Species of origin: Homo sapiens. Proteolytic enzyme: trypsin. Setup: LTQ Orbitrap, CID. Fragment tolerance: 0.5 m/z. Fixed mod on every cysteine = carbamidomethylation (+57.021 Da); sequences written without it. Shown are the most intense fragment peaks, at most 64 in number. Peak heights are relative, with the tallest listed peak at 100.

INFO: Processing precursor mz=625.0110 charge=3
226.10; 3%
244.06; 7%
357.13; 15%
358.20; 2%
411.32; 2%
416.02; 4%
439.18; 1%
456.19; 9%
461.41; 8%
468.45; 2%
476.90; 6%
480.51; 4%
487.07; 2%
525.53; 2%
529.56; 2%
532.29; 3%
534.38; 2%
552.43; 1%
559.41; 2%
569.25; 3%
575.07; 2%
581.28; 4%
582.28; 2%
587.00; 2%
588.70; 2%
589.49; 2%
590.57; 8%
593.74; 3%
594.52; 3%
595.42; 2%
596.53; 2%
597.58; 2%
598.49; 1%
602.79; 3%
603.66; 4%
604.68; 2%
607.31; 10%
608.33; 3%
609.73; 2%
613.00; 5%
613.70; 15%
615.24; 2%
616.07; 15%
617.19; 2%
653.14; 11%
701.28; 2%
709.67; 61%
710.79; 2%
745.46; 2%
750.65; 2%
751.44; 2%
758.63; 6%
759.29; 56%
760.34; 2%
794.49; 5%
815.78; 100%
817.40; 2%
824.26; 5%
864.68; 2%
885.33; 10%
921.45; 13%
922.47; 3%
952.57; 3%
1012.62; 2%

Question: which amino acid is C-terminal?
That is lysine (K).

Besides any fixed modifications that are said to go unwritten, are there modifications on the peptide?
No, there is none to report.

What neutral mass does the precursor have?
M = (m/z − 1.00728) × 3 = 1872.011 Da.

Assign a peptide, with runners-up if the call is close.
NELVIRVQPNEAVYTK
Confidence: 0.99

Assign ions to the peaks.
226.10 = b2-H2O | 244.06 = b2 | 357.13 = b3 | 358.20 = b3 M+1 | 456.19 = b4 | 461.41 = y8++ | 476.90 = b8++ | 569.25 = b5 | 581.28 = y5 | 653.14 = y11++ | 709.67 = y12++ | 759.29 = y13++ | 815.78 = y14++ | 921.45 = y8 | 922.47 = y8 M+1 | 952.57 = b8

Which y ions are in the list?
y5, y8, y11, y12, y13 and y14.

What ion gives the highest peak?
m/z 815.78 = y14++; the last 14 residues (LVIRVQPNEAVYTK), charge 2+.

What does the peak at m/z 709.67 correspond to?
Peak m/z 709.67 -> y12++: the last 12 residues (IRVQPNEAVYTK), charge 2+.

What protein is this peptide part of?
Glucose-6-phosphate 1-dehydrogenase (G6PD, P11413), residues 388 to 403.